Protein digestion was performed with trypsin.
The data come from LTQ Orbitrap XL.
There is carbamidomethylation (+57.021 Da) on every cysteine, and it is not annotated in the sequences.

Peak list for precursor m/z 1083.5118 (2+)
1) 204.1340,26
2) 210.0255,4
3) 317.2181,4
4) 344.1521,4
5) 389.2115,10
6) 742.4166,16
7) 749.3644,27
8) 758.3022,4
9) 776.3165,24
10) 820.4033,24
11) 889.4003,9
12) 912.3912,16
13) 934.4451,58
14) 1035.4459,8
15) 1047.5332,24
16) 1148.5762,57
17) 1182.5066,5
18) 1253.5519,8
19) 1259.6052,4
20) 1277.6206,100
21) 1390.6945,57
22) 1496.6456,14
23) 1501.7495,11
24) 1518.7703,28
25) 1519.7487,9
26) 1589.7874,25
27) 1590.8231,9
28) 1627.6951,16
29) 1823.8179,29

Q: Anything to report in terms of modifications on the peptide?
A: None to report.

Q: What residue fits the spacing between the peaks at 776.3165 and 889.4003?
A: The observed gap, 113.0838, agrees with the residue mass of leucine or isoleucine (L/I), 113.0841.

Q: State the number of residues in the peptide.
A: Length: 20 residues.

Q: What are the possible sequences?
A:
1) ISESCAQIETLNASTDEIGK (very high)

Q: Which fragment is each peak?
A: 204.1340 [y2] | 317.2181 [y3] | 749.3644 [y7] | 820.4033 [y8] | 934.4451 [y9] | 1047.5332 [y10] | 1148.5762 [y11] | 1277.6206 [y12] | 1390.6945 [y13] | 1518.7703 [y14] | 1589.7874 [y15] | 776.3165 [b7] | 889.4003 [b8] | 1259.6052 [y12-18] | 1501.7495 [y14-17] | 758.3022 [b7-18]
Likely co-fragmented peptide: TNQPVMDQAFDNASCVAGNK (2+), giving 389.2115 [y4] | 1035.4459 [y10] | 1253.5519 [y12] | 1496.6456 [y14]